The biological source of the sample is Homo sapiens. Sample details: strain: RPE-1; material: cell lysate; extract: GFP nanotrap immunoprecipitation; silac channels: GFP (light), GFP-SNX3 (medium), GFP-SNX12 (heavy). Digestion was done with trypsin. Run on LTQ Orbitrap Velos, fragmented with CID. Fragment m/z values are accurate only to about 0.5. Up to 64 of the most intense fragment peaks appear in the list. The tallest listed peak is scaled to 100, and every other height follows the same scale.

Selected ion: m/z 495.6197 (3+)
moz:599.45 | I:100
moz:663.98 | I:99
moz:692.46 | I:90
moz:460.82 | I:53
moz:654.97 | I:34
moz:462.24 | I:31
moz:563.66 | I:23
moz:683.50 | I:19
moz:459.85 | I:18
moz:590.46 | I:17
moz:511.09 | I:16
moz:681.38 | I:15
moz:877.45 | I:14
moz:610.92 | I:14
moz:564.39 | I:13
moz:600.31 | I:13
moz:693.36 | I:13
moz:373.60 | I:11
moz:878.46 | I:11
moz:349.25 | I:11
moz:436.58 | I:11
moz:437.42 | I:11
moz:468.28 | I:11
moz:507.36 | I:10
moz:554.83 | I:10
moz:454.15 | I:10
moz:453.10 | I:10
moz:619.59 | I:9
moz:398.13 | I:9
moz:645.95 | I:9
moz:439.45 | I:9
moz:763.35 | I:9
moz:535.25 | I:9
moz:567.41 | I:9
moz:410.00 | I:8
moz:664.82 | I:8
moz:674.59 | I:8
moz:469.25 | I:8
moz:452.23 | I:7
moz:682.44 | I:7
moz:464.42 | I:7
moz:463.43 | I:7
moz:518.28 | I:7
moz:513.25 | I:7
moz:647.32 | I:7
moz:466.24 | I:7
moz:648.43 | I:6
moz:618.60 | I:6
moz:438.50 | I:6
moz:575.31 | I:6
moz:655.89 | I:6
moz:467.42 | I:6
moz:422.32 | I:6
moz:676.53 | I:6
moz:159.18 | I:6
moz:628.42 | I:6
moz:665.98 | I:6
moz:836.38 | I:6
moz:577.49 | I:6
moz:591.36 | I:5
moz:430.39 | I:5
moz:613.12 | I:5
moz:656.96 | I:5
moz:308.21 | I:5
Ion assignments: 518.28 -> y4; 647.32 -> y5; 877.45 -> y7; 439.45 -> y7²⁺; 507.36 -> y8²⁺; 599.45 -> y10²⁺; 663.98 -> y11²⁺; 692.46 -> y12²⁺; 462.24 -> y12³⁺; 159.18 -> b2; 654.97 -> y11-H2O²⁺; 683.50 -> y12-H2O²⁺; 454.15 -> b5-H2O
Candidate: TGEALK[+8.0142]TEENK[+8.0142]IK[+8.0142] (almost certain, 99%)
PTMs: a heavy SILAC label on K6, a heavy SILAC label on K11 and a heavy SILAC label on K13 | Error: +4.3 ppm | Intensity explained: 46% | Backbone bonds with an ion: 7 of 12 | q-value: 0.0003 | Protein match: Apoptosis inhibitor 5 (API5, Q9BZZ5) | Location: 399-411 | Taxon: Homo sapiens | Measured neutral mass: 1483.837 Da